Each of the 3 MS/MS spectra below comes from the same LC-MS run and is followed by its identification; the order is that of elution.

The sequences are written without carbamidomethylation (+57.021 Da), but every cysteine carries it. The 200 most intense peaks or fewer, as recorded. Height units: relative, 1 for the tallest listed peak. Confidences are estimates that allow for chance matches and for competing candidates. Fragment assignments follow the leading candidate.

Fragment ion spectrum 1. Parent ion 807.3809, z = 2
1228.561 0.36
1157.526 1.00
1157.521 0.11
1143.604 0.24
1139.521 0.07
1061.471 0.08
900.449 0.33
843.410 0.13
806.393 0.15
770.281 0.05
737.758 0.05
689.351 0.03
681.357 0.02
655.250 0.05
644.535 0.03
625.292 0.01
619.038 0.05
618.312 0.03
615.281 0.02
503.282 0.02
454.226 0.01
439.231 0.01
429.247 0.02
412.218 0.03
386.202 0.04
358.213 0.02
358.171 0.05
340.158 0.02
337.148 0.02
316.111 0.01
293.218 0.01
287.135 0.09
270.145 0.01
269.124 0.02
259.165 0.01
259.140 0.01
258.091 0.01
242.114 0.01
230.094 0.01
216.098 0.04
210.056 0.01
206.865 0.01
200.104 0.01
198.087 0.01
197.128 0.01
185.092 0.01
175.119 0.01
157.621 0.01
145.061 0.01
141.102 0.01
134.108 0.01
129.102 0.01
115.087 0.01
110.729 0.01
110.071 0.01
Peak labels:
503.28 y4
618.31 y5
689.35 y6
843.41 y8
900.45 y9
1157.53 y11
1228.56 y12
145.06 b2
216.10 b3
287.14 b4
386.20 b5
129.10 y1-18
1139.52 y11-18
198.09 b3-18
269.12 b4-18
439.23 b6-18
259.14 a4
200.10 internal GAA
230.09 internal PC-28
258.09 internal PC
ID: SGAAVAPCGPGADDQLK
Reliability: 99%
Other possibilities: -
Modifications: only the fixed ones; Precursor mass error: -2.6 ppm

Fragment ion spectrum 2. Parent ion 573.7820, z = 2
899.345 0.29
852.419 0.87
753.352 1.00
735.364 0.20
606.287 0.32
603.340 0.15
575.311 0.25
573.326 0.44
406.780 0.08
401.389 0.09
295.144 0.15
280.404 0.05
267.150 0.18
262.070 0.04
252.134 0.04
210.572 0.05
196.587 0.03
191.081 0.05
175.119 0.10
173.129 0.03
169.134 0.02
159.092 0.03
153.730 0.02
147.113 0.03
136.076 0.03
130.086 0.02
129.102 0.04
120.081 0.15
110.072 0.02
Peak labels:
175.12 y1
606.29 y5
753.35 y6
852.42 y7
295.14 b2
267.15 a2
120.08 imm F
ID: FFVFSESQR
Reliability: 99%
Other possibilities: -
Modifications: none; Precursor mass error: -1.0 ppm

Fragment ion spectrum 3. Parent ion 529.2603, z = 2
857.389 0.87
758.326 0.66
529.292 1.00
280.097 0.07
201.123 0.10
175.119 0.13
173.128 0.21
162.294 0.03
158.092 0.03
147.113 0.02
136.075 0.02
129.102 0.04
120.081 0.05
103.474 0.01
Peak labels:
175.12 y1
758.33 y5
857.39 y6
201.12 b2
158.09 y1-17
173.13 a2
120.08 imm F
ID: SIVCEFFR
Reliability: 90%
Other possibilities: -
Modifications: only the fixed ones; Precursor mass error: -0.2 ppm

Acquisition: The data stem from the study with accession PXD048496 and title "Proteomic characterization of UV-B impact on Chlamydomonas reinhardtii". Sample from Chlamydomonas reinhardtii. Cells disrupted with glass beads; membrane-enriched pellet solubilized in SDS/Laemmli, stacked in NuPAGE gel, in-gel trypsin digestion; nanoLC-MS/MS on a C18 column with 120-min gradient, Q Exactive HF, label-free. Recorded for this sample: material: cells, membrane-enriched pellet; treatment: control (UV-B blocked); time: 16 h; medium: High Salt Medium. Protease: trypsin. Instrument of acquisition: Q Exactive HF.